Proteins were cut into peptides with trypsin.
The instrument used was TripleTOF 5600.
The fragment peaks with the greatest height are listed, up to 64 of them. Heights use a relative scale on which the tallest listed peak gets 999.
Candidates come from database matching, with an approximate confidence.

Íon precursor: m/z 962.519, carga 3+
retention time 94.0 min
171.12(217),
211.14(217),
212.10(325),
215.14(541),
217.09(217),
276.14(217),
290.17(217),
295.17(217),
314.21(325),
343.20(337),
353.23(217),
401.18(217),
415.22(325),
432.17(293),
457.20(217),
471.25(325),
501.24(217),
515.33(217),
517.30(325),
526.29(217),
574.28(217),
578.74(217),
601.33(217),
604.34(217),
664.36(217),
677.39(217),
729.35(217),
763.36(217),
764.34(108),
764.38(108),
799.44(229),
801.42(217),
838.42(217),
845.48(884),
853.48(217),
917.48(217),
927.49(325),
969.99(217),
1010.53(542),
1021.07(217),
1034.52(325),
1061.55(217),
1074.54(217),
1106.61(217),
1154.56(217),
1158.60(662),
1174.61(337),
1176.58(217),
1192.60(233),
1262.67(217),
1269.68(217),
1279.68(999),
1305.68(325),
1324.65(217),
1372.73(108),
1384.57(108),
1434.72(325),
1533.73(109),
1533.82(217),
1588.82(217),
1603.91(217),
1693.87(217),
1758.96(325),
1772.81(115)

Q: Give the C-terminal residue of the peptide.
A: Arginine, symbol R.

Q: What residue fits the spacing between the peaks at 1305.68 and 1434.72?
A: The spacing comes out at 129.04. That corresponds to glutamate (E), residue mass 129.04.

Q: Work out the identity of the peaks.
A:
215.14 b2
314.21 internal LIS
517.30 y5
601.33 internal PKVEF
604.34 y6
845.48 y8
1061.55 y10
1074.54 y19^2
1158.60 y11
1174.61 y21^2
1279.68 y23^2
1305.68 y12
1434.72 y13
1758.96 y16

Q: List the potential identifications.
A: TIIPLISQC[Carbamidomethyl]TPKVEFPTDQLSALTGR
Chance of being right: 99%

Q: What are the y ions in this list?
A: y5, y6, y8, y10, y11, y12, y13, y16, y19, y21 and y23.

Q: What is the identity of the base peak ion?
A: mz=1279.68; ion=y23^2; description=the last 23 residues (PLISQCTPKVEFPTDQLSALTGR), charge 2+